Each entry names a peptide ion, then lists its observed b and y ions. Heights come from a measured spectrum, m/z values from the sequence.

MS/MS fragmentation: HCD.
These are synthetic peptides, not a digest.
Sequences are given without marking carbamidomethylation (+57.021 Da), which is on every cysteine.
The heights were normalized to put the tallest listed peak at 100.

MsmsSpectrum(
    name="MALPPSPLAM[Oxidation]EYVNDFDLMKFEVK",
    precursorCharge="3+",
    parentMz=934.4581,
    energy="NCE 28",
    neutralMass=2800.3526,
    data={1243.603: (100, "y21²⁺"), 203.085: (61, "b2"), 1195.076: (43, "y20²⁺"), 316.169: (35, "b3"), 1103.034: (19, "y18²⁺"), 824.408: (13, "y13²⁺"), 246.181: (12, "y2"), 1146.550: (9, "y19²⁺"), 147.113: (9, "y1"), 693.342: (7, "y11²⁺"), 997.966: (6, "y16²⁺"), 1385.677: (6, "y11"), 694.359: (5, "b7"), 413.222: (5, "b4"), 650.387: (5, "y5"), 522.292: (4, "y4")}
)

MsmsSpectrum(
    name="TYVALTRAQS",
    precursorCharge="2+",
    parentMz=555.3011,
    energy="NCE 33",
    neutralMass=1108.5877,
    data={265.118: (100, "b2"), 746.416: (79, "y7"), 845.484: (65, "y8"), 675.378: (33, "y6"), 562.294: (27, "y5"), 364.187: (20, "b3"), 461.247: (7, "y4"), 435.224: (5, "b4"), 805.457: (2, "b7"), 876.494: (2, "b8"), 234.108: (2, "y2"), 106.050: (1, "y1"), 338.193: (1, "y6²⁺"), 1008.547: (1, "y9"), 305.146: (1, "y3"), 423.246: (1, "y8²⁺"), 403.232: (1, "b7²⁺"), 548.308: (1, "b5"), 1004.552: (1, "b9"), 373.711: (1, "y7²⁺"), 649.356: (1, "b6")}
)

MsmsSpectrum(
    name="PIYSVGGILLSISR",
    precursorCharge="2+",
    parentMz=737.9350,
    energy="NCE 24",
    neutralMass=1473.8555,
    data={915.562: (100, "y9"), 1264.726: (46, "y12"), 211.144: (45, "b2"), 1101.663: (32, "y11"), 688.435: (22, "y6"), 374.207: (22, "b3"), 858.541: (21, "y8"), 1014.631: (19, "y10"), 462.267: (19, "y4"), 461.239: (18, "b4"), 575.351: (15, "y5"), 560.308: (14, "b5"), 632.867: (11, "y12²⁺"), 787.435: (11, "b8"), 900.519: (8, "b9"), 175.119: (7, "y1"), 1013.603: (7, "b10"), 262.151: (7, "y2"), 617.329: (6, "b6"), 801.519: (6, "y7"), 674.351: (4, "b7"), 375.235: (3, "y3"), 1300.751: (3, "b13"), 1100.635: (1, "b11")}
)

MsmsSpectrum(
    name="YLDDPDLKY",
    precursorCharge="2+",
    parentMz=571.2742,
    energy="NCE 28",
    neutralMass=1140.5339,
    data={865.394: (100, "y7"), 635.340: (70, "y5"), 277.155: (40, "b2"), 978.478: (29, "y8"), 310.176: (29, "y2"), 423.260: (20, "y3"), 750.367: (18, "y6"), 507.209: (13, "b4"), 392.182: (12, "b3"), 182.081: (10, "y1"), 832.372: (8, "b7"), 719.288: (6, "b6"), 960.467: (3, "b8"), 538.287: (2, "y4"), 318.174: (1, "y5²⁺"), 604.261: (1, "b5"), 480.737: (1, "b8²⁺")}
)

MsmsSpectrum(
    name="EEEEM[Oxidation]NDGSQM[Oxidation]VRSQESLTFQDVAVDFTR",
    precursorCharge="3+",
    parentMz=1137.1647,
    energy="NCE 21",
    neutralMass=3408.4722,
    data={999.998: (100, "y17²⁺"), 708.367: (99, "y6"), 1298.638: (97, "y11"), 1050.521: (91, "y9"), 1197.590: (87, "y10"), 538.262: (80, "y4"), 1106.952: (65, "b19²⁺"), 922.463: (53, "y8"), 1056.428: (45, "b18²⁺"), 637.330: (45, "y5"), 1259.106: (36, "y22²⁺"), 1447.158: (36, "y25²⁺"), 423.235: (35, "y3"), 1123.050: (34, "y19²⁺"), 1351.563: (33, "b23²⁺"), 807.436: (21, "y7"), 956.370: (20, "b16²⁺"), 1436.616: (20, "b25²⁺"), 1244.516: (19, "b21²⁺"), 1049.532: (18, "y18²⁺"), 1180.486: (18, "b20²⁺"), 1187.079: (17, "y20²⁺"), 1302.029: (15, "b22²⁺"), 276.167: (15, "y2"), 175.119: (13, "y1")}
)

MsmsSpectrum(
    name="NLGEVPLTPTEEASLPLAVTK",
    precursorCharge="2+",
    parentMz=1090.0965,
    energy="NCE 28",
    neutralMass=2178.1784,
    data={1666.926: (100, "y16"), 1355.742: (77, "y13"), 414.198: (72, "b4"), 833.967: (67, "y16²⁺"), 513.267: (37, "b5"), 228.134: (30, "b2"), 628.403: (25, "y6"), 1456.789: (19, "y14"), 824.451: (17, "b8"), 883.501: (13, "y17²⁺"), 248.160: (7, "y2"), 728.898: (6, "y14²⁺"), 899.556: (6, "y9"), 285.156: (5, "b3"), 678.374: (5, "y13²⁺"), 1551.790: (5, "b15"), 828.519: (5, "y8"), 1765.995: (5, "y17"), 347.229: (5, "y3"), 1157.641: (4, "y11"), 1028.599: (4, "y10"), 147.113: (4, "y1"), 723.404: (4, "b7"), 1569.873: (3, "y15"), 1258.689: (3, "y12")}
)

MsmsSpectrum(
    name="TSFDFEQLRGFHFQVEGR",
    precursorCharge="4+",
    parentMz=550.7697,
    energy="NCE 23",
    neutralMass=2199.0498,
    data={671.331: (100, "y16³⁺"), 622.308: (27, "y15³⁺"), 700.341: (21, "y17³⁺"), 189.087: (19, "b2"), 583.966: (11, "y14³⁺"), 534.943: (3, "y13³⁺"), 588.310: (1, "y5"), 232.140: (1, "y2"), 451.182: (1, "b4"), 368.193: (1, "y6²⁺"), 735.378: (1, "y6"), 491.928: (1, "y12³⁺"), 460.251: (1, "y4"), 733.347: (1, "b12²⁺"), 673.360: (1, "y11²⁺"), 875.445: (1, "y14²⁺"), 932.958: (1, "y15²⁺"), 801.910: (1, "y13²⁺"), 580.943: (1, "b14³⁺"), 449.242: (1, "y11³⁺"), 336.155: (1, "b3"), 656.979: (1, "b16³⁺"), 361.183: (1, "y3"), 538.767: (1, "y9²⁺"), 737.389: (1, "y12²⁺"), 436.722: (1, "y7²⁺"), 538.256: (1, "b13³⁺"), 616.818: (1, "y10²⁺"), 613.965: (1, "b15³⁺")}
)